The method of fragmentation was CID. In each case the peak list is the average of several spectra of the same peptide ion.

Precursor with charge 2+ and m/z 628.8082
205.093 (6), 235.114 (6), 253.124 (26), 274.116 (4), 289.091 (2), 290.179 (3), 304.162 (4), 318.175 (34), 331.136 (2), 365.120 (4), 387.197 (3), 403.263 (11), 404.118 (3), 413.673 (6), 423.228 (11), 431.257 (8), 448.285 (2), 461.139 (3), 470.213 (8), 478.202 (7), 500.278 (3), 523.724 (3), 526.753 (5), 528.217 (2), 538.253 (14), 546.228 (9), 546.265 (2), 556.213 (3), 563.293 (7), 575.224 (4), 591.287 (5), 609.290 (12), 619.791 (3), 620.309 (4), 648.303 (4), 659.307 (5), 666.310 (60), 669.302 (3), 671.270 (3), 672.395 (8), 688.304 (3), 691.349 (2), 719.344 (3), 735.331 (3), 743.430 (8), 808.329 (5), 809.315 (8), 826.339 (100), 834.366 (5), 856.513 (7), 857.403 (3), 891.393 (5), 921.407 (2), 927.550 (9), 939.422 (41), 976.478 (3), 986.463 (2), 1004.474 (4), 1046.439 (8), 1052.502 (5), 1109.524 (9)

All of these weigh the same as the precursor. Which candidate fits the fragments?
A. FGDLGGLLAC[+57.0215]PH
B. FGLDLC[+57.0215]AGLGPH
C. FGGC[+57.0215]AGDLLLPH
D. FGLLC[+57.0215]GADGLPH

Answer D: FGLLC[+57.0215]GADGLPH. Series b and y, matched ions: 6 for A, 11 for B, 7 for C and 21 for D.

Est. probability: 0.99
Marked peaks:
- 205.093: b2
- 235.114: y2-H2O
- 253.124: y2
- 274.116: int LC[+57.0215]
- 289.091: int C[+57.0215]GA
- 290.179: a3
- 318.175: b3
- 331.136: int LC[+57.0215]G
- 387.197: int LLC[+57.0215]
- 403.263: a4
- 404.118: int C[+57.0215]GAD
- 413.673: y8++
- 423.228: y4
- 431.257: b4
- 470.213: y9++
- 526.753: y10++
- 538.253: y5
- 546.265: y11-H2O++
- 563.293: a5
- 591.287: b5
- 609.290: y6
- 619.791: precursor-H2O++
- 620.309: a6
- 648.303: b6
- 666.310: y7
- 691.349: a7
- 719.344: b7
- 808.329: y8-H2O
- 826.339: y8
- 834.366: b8
- 891.393: b9
- 921.407: y9-H2O
- 939.422: y9
- 976.478: a10
- 986.463: b10-H2O
- 1004.474: b10
- 1052.502: y10
- 1109.524: y11